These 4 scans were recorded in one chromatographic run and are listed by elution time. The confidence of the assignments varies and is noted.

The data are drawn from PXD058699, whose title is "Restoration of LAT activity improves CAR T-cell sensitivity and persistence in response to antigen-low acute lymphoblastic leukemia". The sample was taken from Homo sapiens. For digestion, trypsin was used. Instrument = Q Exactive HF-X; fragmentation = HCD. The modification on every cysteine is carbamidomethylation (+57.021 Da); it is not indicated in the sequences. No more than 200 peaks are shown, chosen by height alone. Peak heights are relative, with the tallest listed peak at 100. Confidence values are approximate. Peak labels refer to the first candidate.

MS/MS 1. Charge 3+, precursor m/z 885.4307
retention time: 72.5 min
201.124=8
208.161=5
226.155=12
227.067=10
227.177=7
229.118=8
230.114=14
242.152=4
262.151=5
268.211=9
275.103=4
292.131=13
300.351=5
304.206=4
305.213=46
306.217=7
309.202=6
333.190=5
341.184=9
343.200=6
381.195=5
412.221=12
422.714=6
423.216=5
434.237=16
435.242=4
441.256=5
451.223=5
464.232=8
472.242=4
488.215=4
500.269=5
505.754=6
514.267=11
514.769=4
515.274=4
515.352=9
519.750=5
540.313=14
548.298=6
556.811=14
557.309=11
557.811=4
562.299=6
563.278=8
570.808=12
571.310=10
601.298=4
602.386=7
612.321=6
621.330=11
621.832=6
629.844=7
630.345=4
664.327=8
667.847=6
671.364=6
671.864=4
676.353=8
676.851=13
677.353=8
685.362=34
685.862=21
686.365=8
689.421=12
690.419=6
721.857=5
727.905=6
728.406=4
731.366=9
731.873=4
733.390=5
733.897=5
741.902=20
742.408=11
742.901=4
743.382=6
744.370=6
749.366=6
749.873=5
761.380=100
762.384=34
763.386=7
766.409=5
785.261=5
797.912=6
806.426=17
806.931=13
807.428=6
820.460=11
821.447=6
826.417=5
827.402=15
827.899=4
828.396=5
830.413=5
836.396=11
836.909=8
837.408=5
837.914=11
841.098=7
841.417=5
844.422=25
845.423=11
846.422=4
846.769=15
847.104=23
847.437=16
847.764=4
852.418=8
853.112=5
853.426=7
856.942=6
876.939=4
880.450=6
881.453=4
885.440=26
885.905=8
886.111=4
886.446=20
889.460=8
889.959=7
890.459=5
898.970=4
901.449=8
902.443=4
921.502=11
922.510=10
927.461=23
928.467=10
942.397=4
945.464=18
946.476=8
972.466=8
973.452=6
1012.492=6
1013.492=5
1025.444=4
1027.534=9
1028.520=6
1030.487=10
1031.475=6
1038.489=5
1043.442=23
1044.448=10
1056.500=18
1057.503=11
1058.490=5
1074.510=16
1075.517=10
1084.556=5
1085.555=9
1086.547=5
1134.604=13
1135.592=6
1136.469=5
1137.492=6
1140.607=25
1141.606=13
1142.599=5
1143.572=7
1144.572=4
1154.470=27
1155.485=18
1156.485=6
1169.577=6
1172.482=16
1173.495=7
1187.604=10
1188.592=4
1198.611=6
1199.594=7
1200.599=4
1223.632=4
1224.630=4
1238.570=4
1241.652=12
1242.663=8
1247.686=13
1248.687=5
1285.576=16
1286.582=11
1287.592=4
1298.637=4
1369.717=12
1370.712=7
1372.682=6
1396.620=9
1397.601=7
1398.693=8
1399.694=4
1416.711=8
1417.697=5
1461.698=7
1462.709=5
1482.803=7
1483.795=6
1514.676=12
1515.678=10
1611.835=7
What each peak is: b2 at 226.155; int TQ at 230.114; int QI at 242.152; y2 at 262.151; y3 at 333.190; b3 at 341.184; int ITQ at 343.200; y7^2+ at 381.195; b4 at 412.221; y8-98^2+ at 422.714; y8-98^2+ isotope at 423.216; y4 at 434.237; y4 isotope at 435.242; int TQIE at 472.242; int PENF at 488.215; b9-17^2+ at 505.754; b9^2+ at 514.267; b9^2+ isotope at 514.769; b9^2+ 2nd isotope at 515.274; b5 at 540.313; b10-17^2+ at 562.299; y5 at 563.278; b10^2+ at 570.808; b10^2+ isotope at 571.310; int PENFI at 601.298; b11-18^2+ at 612.321; b11^2+ at 621.330; b11^2+ isotope at 621.832; y6 at 664.327; b12-18^2+ at 676.353; b12-17^2+ at 676.851; b12-17^2+ isotope at 677.353; b12^2+ at 685.362; b12^2+ isotope at 685.862; b12^2+ 2nd isotope at 686.365; b13-17^2+ at 733.390; b13-17^2+ isotope at 733.897; b13^2+ at 741.902; b13^2+ isotope at 742.408; y7-18 at 743.382; y7 at 761.380; y7 isotope at 762.384; y7 2nd isotope at 763.386; b7 at 766.409; b14-17^2+ at 797.912; b14^2+ at 806.426; b14^2+ isotope at 806.931; b14^2+ 2nd isotope at 807.428; y8-98 at 844.422; y8-98 isotope at 845.423; y8-98 2nd isotope at 846.422; b15^2+ at 856.942; b8 at 880.450; b8 isotope at 881.453; y8 at 942.397; y9-98 at 945.464; y9-18 at 1025.444; b9 at 1027.534; y9 at 1043.442; y9 isotope at 1044.448; y10-98 at 1074.510; y10-98 isotope at 1075.517; b10 at 1140.607; b10 isotope at 1141.606; b10 2nd isotope at 1142.599; y10-18 at 1154.470; y10 at 1172.482; y10 isotope at 1173.495; y11-98 at 1187.604; b11-18 at 1223.632; b11-17 at 1224.630; b11 at 1241.652; b11 isotope at 1242.663; y11 at 1285.576; y11 isotope at 1286.582; y11 2nd isotope at 1287.592; b12 at 1369.717; b12 isotope at 1370.712; y12-17 at 1396.620; y13-98 at 1416.711; b13 at 1482.803; b13 isotope at 1483.795; y13 at 1514.676; y13 isotope at 1515.678; b14 at 1611.835
Sequence: KPDAKPENFITQIETT[Phospho]PTETASR
Confidence: confident, 99%
Modifications: phosphorylation on T16
Error: +2.5 ppm
From protein: Kinetochore-associated protein NSL1 homolog (NSL1, Q96IY1)
Location: 227-249

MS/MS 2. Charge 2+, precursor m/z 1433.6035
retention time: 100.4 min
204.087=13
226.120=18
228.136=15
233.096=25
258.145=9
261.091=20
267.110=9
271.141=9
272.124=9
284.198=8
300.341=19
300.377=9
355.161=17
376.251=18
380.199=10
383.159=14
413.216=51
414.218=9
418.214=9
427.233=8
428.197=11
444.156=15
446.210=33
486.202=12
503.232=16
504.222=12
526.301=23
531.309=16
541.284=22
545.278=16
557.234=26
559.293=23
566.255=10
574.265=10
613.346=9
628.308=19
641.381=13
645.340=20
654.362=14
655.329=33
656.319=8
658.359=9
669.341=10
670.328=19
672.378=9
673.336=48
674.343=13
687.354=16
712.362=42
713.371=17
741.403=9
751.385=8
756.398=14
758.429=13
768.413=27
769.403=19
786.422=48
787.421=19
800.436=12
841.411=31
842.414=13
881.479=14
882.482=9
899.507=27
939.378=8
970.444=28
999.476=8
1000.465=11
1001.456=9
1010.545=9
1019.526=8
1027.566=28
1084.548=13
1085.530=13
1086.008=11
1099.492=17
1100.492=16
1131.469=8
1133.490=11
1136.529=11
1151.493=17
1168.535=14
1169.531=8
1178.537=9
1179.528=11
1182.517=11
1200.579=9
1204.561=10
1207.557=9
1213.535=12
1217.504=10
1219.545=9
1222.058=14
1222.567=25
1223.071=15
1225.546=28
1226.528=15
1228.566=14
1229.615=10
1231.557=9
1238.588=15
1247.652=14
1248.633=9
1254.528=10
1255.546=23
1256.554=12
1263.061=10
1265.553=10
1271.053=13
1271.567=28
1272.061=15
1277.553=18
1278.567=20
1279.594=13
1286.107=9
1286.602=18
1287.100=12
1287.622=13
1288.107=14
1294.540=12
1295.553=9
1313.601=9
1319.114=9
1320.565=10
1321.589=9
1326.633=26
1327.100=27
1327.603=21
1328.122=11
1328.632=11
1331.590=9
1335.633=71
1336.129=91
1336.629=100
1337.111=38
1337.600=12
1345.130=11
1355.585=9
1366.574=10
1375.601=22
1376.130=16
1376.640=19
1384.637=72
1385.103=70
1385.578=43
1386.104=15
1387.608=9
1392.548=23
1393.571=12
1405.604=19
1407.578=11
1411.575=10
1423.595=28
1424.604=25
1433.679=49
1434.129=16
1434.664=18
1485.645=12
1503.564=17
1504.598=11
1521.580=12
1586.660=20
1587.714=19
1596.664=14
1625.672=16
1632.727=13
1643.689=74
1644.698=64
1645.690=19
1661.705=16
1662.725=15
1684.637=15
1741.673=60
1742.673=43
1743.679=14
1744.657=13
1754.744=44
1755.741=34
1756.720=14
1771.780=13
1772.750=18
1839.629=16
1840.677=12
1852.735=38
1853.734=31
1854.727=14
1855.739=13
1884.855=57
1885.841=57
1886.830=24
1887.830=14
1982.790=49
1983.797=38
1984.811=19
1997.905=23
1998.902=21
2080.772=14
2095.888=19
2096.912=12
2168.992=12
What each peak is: b2 at 228.136; y2-18 at 258.145; int GLI at 284.198; b4-17 at 355.161; y3 at 413.216; y3 isotope at 414.218; b5-17 at 486.202; b5 at 503.232; y4 at 526.301; a7 at 645.340; b7-18 at 655.329; b7-17 at 656.319; b7 at 673.336; b7 isotope at 674.343; y6 at 712.362; y6 isotope at 713.371; a8 at 758.429; b8-18 at 768.413; b8-17 at 769.403; b8 at 786.422; b8 isotope at 787.421; y7 at 841.411; y7 isotope at 842.414; b9 at 899.507; y8 at 970.444; b10-17 at 1010.545; b10 at 1027.566; y9 at 1099.492; y9 isotope at 1100.492; y20-98^2+ at 1133.490; y11-98 at 1225.546; b12 at 1247.652; y23-98^2+ at 1271.053; y12-98 at 1392.548; y13-98 at 1521.580; y14-98 at 1684.637; y15-98 at 1741.673; y15-98 isotope at 1742.673; y15-98 2nd isotope at 1743.679; y15 at 1839.629; y17-98 at 1982.790; y17-98 isotope at 1983.797; y17-98 2nd isotope at 1984.811; y17 at 2080.772; y18-98 at 2095.888
Sequence: VQSGMGLILQGYES[Phospho]GS[Phospho]EEEGEIHEK
Confidence: confident, 99%
Modifications: phosphorylation on S14 and phosphorylation on S16
Error: +3.7 ppm
From protein: Serine/threonine-protein kinase PRP4 homolog (PRP4K, Q13523)
Location: 129-153

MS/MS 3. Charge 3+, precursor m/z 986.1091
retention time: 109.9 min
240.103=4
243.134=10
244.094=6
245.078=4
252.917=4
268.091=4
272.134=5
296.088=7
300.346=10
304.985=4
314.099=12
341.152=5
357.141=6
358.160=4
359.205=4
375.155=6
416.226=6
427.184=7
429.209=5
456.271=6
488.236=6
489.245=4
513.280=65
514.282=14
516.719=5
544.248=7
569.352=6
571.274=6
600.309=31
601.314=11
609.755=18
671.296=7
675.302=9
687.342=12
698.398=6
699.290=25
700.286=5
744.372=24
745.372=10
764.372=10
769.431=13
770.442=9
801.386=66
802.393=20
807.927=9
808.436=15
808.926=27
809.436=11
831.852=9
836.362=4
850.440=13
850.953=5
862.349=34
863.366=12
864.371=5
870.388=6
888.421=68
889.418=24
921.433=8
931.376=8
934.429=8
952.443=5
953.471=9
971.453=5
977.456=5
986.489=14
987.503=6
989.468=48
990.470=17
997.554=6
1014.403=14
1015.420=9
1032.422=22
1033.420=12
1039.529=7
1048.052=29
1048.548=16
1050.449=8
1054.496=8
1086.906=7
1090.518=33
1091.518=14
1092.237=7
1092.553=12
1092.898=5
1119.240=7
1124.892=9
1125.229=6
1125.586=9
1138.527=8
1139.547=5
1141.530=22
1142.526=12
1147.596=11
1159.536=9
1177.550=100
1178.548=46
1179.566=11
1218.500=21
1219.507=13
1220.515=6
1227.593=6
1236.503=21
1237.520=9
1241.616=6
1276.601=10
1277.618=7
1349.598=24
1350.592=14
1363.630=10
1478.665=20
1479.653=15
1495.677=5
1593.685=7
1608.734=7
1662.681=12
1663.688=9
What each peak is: int LE at 243.134; int ED at 245.078; b2 at 272.134; b3-98 at 341.152; int LED at 358.160; y3 at 359.205; y4 at 416.226; b4-98 at 488.236; y5 at 513.280; y5 isotope at 514.282; b8-18^2+ at 516.719; y6 at 600.309; y6 isotope at 601.314; b9-18^2+ at 609.755; a5 at 671.296; b10^2+ at 675.302; y7 at 687.342; b5 at 699.290; y8 at 744.372; y8 isotope at 745.372; b6-98 at 764.372; y9 at 801.386; y9 isotope at 802.393; b13-18^2+ at 831.852; b6 at 862.349; y10 at 888.421; y10 isotope at 889.418; b7-18 at 931.376; b8-98 at 952.443; y11-18 at 971.453; y11 at 989.468; y11 isotope at 990.470; b8-18 at 1032.422; b8-18 isotope at 1033.420; b8 at 1050.449; y12 at 1090.518; y12 isotope at 1091.518; b9-98 at 1138.527; y13-18 at 1159.536; y13 at 1177.550; y13 isotope at 1178.548; b9-18 at 1218.500; b9-18 isotope at 1219.507; b9-18 2nd isotope at 1220.515; b9 at 1236.503; y14 at 1276.601; b10 at 1349.598; b10 isotope at 1350.592; y15 at 1363.630; b11 at 1478.665; b12-98 at 1495.677; b12 at 1593.685; b13-18 at 1662.681; b13-18 isotope at 1663.688
Sequence: RDS[Phospho]FIYSTWLEDSVSTTSGGSSPGPSR
Confidence: confident, 99%
Modifications: phosphorylation on S3
Error: +4.4 ppm
From protein: Rap1 GTPase-activating protein 1 (RAP1GAP, P47736)
Location: 604-630

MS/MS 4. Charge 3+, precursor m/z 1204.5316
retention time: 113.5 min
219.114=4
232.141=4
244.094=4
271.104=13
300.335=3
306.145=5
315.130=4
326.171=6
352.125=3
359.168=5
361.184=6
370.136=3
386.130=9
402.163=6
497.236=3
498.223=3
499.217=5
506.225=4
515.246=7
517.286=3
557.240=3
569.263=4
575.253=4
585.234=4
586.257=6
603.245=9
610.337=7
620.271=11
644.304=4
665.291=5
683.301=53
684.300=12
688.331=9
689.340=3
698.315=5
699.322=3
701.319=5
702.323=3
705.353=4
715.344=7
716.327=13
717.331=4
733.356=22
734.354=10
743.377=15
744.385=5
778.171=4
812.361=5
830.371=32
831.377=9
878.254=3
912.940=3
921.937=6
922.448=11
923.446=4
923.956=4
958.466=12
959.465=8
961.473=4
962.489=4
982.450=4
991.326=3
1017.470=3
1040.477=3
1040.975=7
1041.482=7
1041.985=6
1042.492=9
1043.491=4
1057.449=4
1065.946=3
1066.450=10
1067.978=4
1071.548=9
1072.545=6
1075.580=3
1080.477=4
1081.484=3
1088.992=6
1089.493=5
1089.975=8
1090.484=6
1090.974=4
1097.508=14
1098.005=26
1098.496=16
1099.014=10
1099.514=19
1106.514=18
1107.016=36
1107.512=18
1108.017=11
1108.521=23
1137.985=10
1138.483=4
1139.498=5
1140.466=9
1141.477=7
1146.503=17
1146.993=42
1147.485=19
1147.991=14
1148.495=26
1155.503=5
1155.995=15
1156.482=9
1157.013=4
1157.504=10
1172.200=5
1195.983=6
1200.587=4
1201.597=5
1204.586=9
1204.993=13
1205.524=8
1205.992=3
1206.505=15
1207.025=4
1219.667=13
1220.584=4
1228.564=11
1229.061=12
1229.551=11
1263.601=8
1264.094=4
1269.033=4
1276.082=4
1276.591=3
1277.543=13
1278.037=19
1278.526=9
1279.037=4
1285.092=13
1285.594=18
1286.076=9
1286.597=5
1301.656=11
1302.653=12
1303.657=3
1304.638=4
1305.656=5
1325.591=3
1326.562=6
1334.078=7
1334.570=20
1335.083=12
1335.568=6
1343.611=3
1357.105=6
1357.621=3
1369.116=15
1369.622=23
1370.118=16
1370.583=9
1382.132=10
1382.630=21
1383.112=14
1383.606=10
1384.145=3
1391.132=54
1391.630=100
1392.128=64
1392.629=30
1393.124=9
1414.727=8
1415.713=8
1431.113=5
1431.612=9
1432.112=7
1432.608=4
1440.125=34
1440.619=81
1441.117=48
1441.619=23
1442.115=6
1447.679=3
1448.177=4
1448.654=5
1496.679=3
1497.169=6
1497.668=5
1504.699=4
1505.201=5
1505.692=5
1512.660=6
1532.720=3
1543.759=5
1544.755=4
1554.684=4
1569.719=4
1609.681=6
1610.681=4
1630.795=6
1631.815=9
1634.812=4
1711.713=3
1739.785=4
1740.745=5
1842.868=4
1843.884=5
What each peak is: b2 at 219.114; y2 at 232.141; b3 at 306.145; int AEN at 315.130; int IPD at 326.171; b4-18 at 359.168; y3 at 361.184; int SAEN at 402.163; b5 at 506.225; y4 at 517.286; b6-17 at 603.245; b6 at 620.271; int PDLPYD at 701.319; int PDLPYD isotope at 702.323; b7-18 at 715.344; b7-17 at 716.327; b7-17 isotope at 717.331; b7 at 733.356; b7 isotope at 734.354; y6 at 743.377; y6 isotope at 744.385; y19-98^2+ at 1040.975; y19-98^2+ isotope at 1041.482; y19-98^2+ 2nd isotope at 1041.985; y9-98 at 1042.492; y9-98 isotope at 1043.491; y19^2+ at 1089.975; y19^2+ isotope at 1090.484; y9 at 1140.466; y9 isotope at 1141.477; y31^3+ at 1155.503; y10-98 at 1157.504; y11-98 at 1228.564; y22-17^2+ at 1269.033; y22^2+ at 1277.543; y22^2+ isotope at 1278.037; y23-98^2+ at 1285.092; y23-98^2+ isotope at 1285.594; y23^2+ at 1334.078; y23^2+ isotope at 1334.570; y23^2+ 2nd isotope at 1335.083; y25-98^2+ at 1391.132; y25-98^2+ isotope at 1391.630; y25-98^2+ 2nd isotope at 1392.128; y25-98^2+ 3rd isotope at 1392.629; y25-18^2+ at 1431.113; y25-17^2+ at 1431.612; y25-17^2+ isotope at 1432.112; y25-17^2+ 2nd isotope at 1432.608; y25^2+ at 1440.125; y25^2+ isotope at 1440.619; y25^2+ 2nd isotope at 1441.117; y25^2+ 3rd isotope at 1441.619; y26-98^2+ at 1447.679; y26-98^2+ isotope at 1448.177; y26^2+ at 1496.679; y26^2+ isotope at 1497.169; y26^2+ 2nd isotope at 1497.668; y27-98^2+ at 1504.699; y27-98^2+ isotope at 1505.201; y27-98^2+ 2nd isotope at 1505.692; y13 at 1512.660; y28-17^2+ at 1609.681
Sequence: FASAENIPDLPYDYSSSLESVADETS[Phospho]PEREGR
Confidence: leaning, 75%
Also possible: FASAENIPDLPYDYSSSLESVADET[Phospho]SPEREGR [doubtful, 5%]
Positional isomers that this scan does not fully resolve.